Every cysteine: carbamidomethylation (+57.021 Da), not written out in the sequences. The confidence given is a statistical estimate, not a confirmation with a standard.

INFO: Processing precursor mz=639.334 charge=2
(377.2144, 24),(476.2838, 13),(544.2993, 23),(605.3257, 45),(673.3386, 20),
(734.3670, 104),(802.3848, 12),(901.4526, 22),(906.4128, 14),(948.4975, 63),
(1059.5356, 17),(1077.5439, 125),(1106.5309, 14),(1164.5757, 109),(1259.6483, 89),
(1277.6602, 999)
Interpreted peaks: y3 at 377.21, y4 at 476.28, y5 at 605.33, y6 at 734.37, y7 at 948.50, y8 at 1077.54, y9 at 1164.58, b4 at 544.30, b5 at 673.34, b6 at 802.38, b7 at 901.45, y8-H2O at 1059.54, p at 1277.66
Top hit: ISEK(hib)EEVTTR - 0.90
Calculated mass: 1276.6511 Da | Matched intensity: 93% | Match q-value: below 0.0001 | Protein match: Lamin-B2 (Lmnb2, P21619) | Order not fixed by the main ion series: T8-R10

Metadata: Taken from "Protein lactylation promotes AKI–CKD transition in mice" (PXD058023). This one is from Mus musculus. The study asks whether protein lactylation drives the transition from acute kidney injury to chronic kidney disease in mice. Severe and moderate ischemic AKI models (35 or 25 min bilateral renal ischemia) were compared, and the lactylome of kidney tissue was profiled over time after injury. Sample conditions: material: kidney. The peptides result from digestion with trypsin. Spectrometer: timsTOF Pro. Fragment m/z values are singly charged equivalents where a charge could be assigned, and as recorded otherwise.